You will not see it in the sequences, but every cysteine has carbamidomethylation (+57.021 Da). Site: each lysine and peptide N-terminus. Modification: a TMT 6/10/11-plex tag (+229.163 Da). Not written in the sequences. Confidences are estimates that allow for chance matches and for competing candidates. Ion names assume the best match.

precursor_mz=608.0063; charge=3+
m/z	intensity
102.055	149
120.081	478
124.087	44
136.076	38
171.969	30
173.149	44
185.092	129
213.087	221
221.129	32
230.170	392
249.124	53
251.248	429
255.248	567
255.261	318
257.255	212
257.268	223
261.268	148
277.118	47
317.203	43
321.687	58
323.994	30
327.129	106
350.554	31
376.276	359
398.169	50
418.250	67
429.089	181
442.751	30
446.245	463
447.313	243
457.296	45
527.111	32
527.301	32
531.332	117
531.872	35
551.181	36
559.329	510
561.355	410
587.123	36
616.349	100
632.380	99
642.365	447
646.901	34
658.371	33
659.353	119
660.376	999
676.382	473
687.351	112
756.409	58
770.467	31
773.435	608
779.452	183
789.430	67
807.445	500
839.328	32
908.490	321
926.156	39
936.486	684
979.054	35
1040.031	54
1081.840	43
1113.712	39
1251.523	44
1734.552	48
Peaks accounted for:
y1+ +K	376.276
y2+ +A	447.313
y3+ +N	561.355
y4+ +D	676.382
y5+ +P	773.435
b1+ +S	317.203
b2+ +E	446.245
b3+ +L	559.329
b4+ +T	660.376
b5+ +F	807.445
b6+ +E	936.486
y4-H2O+	658.371
y4-NH3+	659.353
y5-NH3+	756.409
b4-H2O+	642.365
b5-H2O+	789.430
a2+	418.250
a3+	531.332
a4+	632.380
a5+	779.452
a6+	908.490
int(PD-CO)	185.092
int(PD)	213.087
int(TF-CO)	221.129
int(TF)	249.124
int(FE)	277.118
int(PDN)	327.129
int(PDNA)	398.169
E immonium	102.055
F immonium	120.081
cleaved tag	230.170
Candidate sequences:
#1 SELTFELPDNAK, 99%
Mods: only the fixed ones; Theoretical neutral mass: 1820.9926 Da; Precursor error: +2.5 ppm; Matched intensity: 72%; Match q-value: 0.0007; Neutral mass: 1820.997 Da; Residues whose order the peaks leave open: none

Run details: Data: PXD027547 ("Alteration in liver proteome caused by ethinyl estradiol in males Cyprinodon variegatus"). The sample material stems from Cyprinodon variegatus. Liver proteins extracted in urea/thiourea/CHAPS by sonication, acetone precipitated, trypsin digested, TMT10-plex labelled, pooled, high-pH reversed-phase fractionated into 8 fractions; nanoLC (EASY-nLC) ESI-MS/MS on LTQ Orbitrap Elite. Sample conditions: run type: fraction series; material: liver; sex: male; TMT mix: 5 ethinyl estradiol 100 ng/L pools and 5 solvent control (DMSO) pools; time: 7 days exposure. Proteins were proteolysed with trypsin. These spectra were measured on LTQ Orbitrap Elite.